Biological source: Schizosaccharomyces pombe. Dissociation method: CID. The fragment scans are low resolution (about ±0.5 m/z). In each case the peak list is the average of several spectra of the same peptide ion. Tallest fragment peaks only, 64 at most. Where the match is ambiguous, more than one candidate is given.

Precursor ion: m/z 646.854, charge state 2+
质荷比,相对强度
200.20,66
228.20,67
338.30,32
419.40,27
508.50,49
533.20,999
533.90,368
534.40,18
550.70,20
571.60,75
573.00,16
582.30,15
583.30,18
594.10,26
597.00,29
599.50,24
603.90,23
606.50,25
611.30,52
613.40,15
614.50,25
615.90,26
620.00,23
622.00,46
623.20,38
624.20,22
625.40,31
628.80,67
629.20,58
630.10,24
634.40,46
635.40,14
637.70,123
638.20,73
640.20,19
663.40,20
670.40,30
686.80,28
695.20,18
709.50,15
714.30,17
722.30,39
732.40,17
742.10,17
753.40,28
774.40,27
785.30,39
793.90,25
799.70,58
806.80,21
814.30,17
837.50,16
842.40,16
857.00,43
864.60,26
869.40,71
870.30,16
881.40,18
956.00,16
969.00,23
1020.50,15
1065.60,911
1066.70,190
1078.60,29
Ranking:
  NIPVFVDGLYR - 0.99
Bonds covered: 6 of 10
Protein: Elongator complex protein 1 (elp1, O59704)
Protein positions: 716-726
Order not fixed by the main ion series: N1-I2, P3-V4, G8-L9, Y10-R11
Identified fragments: 200.20 -> a2 | 228.20 -> b2 | 338.30 -> y2 | 508.50 -> y4 | 533.20 -> y9^2 | 637.70 -> p-H2O^2 | 670.40 -> b6 | 722.30 -> y6 | 785.30 -> b7 | 869.40 -> y7 | 870.30 -> y7 iso1 | 1065.60 -> y9 | 1066.70 -> y9 iso1